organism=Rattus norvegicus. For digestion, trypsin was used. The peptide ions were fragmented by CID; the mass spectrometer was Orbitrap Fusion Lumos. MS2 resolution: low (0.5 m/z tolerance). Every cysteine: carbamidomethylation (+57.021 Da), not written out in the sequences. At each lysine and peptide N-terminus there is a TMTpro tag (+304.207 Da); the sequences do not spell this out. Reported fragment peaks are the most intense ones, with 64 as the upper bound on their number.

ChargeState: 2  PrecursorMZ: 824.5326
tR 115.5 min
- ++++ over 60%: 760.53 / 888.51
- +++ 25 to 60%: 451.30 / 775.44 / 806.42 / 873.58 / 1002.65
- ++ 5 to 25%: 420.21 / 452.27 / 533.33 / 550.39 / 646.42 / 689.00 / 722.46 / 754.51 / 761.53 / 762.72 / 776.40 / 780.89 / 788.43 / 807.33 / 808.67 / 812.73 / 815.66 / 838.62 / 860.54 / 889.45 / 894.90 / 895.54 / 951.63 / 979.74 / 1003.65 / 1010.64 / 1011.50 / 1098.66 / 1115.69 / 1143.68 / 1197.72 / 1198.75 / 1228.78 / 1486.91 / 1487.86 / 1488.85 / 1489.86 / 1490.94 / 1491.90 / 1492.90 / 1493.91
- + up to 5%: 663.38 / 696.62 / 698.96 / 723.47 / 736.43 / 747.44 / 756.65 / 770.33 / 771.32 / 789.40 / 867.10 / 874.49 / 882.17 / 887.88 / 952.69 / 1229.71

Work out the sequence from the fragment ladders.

The precursor is at m/z 824.5326, its charge is 2+, and its neutral mass is 1647.051 Da.

y series (read from the C-terminus; start 19.018, water plus a proton):
y1 451.30: +432.28 = K(+304.21)
y2 550.39: +99.09 = V
y3 663.38: +112.99 = L/I
y4 760.53: +97.15 = P
y5 873.58: +113.05 = L/I
y6 1002.65: +129.07 = E
y7 1115.69: +113.04 = L/I
y8 1228.78: +113.09 = L/I
From the final y ion to the full peptide (MH+): 419.28 = D with the terminal +304.21

b ions: N-terminus first, starting mass one proton (1.007):
b1 420.21: +419.20 = D with the terminal +304.21
b2 533.33: +113.12 = L/I
b3 646.42: +113.09 = L/I
b4 775.44: +129.02 = E
b5 888.51: +113.07 = L/I
b7 1098.66: +210.15 = a gap that may be L/I + P (this step gives no order)
b8 1197.72: +99.06 = V
From the last b ion up to MH+ less water: 432.33 = K(+304.21)

With a calculated mass of 1647.047 Da, DLLELPIVK is the matched peptide. The masses do not tell L from I, so that choice is not read from the ladders.

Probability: 99%
Peak annotations: 451.30 is y1 +K, 550.39 is y2 +V, 663.38 is y3 +I, 760.53 is y4 +P, 873.58 is y5 +L, 1002.65 is y6 +E, 1115.69 is y7 +L, 1228.78 is y8 +L, 420.21 is b1 +D, 533.33 is b2 +L, 646.42 is b3 +L, 775.44 is b4 +E, 888.51 is b5 +L, 1098.66 is b7 +PI, 1197.72 is b8 +V, 747.44 is a4, 860.54 is a5, 815.66 is precursor-H2O++, 452.27 is y1 isotope, 761.53 is y4 isotope, 776.40 is b4 isotope, 874.49 is y5 isotope, 889.45 is b5 isotope, 1003.65 is y6 isotope, 1198.75 is b8 isotope, 1229.71 is y8 isotope